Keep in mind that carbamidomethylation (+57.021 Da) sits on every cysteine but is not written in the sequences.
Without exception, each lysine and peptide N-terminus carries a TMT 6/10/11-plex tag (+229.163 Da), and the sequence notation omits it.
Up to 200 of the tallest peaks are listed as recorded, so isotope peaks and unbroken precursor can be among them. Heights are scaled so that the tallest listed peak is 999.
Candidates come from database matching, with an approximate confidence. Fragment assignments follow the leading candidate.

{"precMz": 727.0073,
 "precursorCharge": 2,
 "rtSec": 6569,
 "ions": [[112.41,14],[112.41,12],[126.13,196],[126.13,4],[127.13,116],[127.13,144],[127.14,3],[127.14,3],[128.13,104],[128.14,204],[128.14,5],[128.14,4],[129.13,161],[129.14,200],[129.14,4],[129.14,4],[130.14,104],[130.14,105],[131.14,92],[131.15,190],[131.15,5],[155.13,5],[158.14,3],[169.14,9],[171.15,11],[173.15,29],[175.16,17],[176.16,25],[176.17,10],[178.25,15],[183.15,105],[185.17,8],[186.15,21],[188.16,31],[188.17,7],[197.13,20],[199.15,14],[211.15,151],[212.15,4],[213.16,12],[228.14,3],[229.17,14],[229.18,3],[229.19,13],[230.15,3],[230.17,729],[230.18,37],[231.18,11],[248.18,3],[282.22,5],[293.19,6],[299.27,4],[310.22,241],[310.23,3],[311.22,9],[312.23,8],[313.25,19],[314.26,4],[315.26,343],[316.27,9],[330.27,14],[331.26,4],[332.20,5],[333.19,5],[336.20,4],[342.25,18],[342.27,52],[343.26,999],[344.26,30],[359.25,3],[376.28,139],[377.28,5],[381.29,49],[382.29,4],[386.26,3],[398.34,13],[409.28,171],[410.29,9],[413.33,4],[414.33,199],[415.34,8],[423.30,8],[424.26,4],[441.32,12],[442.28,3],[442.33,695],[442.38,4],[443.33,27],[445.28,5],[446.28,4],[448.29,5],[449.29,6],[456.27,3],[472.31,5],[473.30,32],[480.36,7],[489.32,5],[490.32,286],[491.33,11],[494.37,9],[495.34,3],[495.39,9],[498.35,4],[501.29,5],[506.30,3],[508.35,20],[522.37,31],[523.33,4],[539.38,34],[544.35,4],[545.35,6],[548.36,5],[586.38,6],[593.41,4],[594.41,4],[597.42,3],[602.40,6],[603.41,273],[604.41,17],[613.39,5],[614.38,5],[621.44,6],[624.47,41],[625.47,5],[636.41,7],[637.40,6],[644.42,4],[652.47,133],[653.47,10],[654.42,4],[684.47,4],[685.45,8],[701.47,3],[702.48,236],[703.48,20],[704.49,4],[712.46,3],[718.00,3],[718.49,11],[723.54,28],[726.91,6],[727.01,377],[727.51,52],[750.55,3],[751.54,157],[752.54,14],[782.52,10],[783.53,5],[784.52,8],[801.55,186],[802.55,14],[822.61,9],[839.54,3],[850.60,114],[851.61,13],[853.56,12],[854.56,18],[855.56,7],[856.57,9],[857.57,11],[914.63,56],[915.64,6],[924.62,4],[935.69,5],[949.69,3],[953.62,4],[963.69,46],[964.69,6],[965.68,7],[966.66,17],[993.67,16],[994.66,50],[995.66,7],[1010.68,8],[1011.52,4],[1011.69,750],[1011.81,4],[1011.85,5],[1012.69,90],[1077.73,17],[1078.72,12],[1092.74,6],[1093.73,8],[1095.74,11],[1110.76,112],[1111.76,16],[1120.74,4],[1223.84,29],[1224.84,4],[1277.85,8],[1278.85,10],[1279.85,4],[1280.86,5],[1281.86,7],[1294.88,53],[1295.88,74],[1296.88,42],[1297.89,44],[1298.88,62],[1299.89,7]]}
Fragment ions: 126.13 [tag reporter], 126.13 [tag reporter], 127.13 [tag reporter], 127.13 [tag reporter], 127.14 [tag reporter], 127.14 [tag reporter], 128.13 [tag reporter], 128.14 [tag reporter], 128.14 [tag reporter], 128.14 [tag reporter], 129.13 [tag reporter], 129.14 [tag reporter], 129.14 [tag reporter], 129.14 [tag reporter], 130.14 [tag reporter], 130.14 [tag reporter], 131.14 [tag reporter], 131.15 [tag reporter], 131.15 [tag reporter], 169.14 [VP-CO internal], 171.15 [VV-CO internal], 183.15 [PI-CO internal], 185.17 [IV-CO internal], 197.13 [VP internal], 199.15 [VV internal], 211.15 [PI internal], 212.15 [PI internal M+1], 213.16 [IV internal], 228.14 [IN internal], 230.17 [whole tag], 231.18 [whole tag M+1], 310.22 [VPI internal], 311.22 [VPI internal M+1], 312.23 [IVV internal], 315.26 [a1], 316.27 [a1 M+1], 343.26 [b1], 344.26 [b1 M+1], 359.25 [y1-NH3], 376.28 [y1], 377.28 [y1 M+1], 409.28 [VPIV internal], 410.29 [VPIV internal M+1], 414.33 [a2], 415.34 [a2 M+1], 442.33 [b2], 443.33 [b2 M+1], 472.31 [y2-H2O], 473.30 [y2-NH3], 490.32 [y2], 491.33 [y2 M+1], 522.37 [PIVVI internal], 539.38 [b3], 586.38 [y3-NH3], 603.41 [y3], 604.41 [y3 M+1], 624.47 [a4], 625.47 [a4 M+1], 636.41 [PIVVIN internal], 652.47 [b4], 653.47 [b4 M+1], 684.47 [y4-H2O], 685.45 [y4-NH3], 702.48 [y4], 703.48 [y4 M+1], 718.00 [prec-H2O++], 718.49 [prec-NH3++], 723.54 [a5], 727.01 [prec++], 727.51 [prec++ M+1], 751.54 [b5], 752.54 [b5 M+1], 784.52 [y5-NH3], 801.55 [y5], 802.55 [y5 M+1], 822.61 [a6], 850.60 [b6], 851.61 [b6 M+1], 914.63 [y6], 915.64 [y6 M+1], 935.69 [a7], 963.69 [b7], 964.69 [b7 M+1], 994.66 [y7-NH3], 995.66 [y7-NH3 M+1], 1011.69 [y7], 1012.69 [y7 M+1], 1077.73 [b8], 1093.73 [y8-NH3], 1110.76 [y8], 1111.76 [y8 M+1]
Possible sequences:
- LVPIVVINK, very strong, 99%
Chemical formula: C64[13C]8H127N13[15N]2O15; Calculated monoisotopic mass: 1451.9845 Da; Precursor error: +10.7 ppm; Protein: Large ribosomal subunit assembly factor BipA (bipA, B8FWE0); Position in protein: 122-130; Protein's organism: Desulfitobacterium hafniense; Observed mass: 1452.000 Da; Residues whose order the peaks leave open: none

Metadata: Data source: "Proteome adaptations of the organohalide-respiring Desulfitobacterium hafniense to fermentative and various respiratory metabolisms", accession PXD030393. The analysed material came from Desulfitobacterium hafniense DCB-2. Recorded for this sample: strain: DCB-2; material: cells; extract: OFF-Gel peptide fraction; fraction: 12. Digestion of the proteins employed trypsin. Fragment spectra were generated by HCD and measured on Orbitrap Fusion Lumos.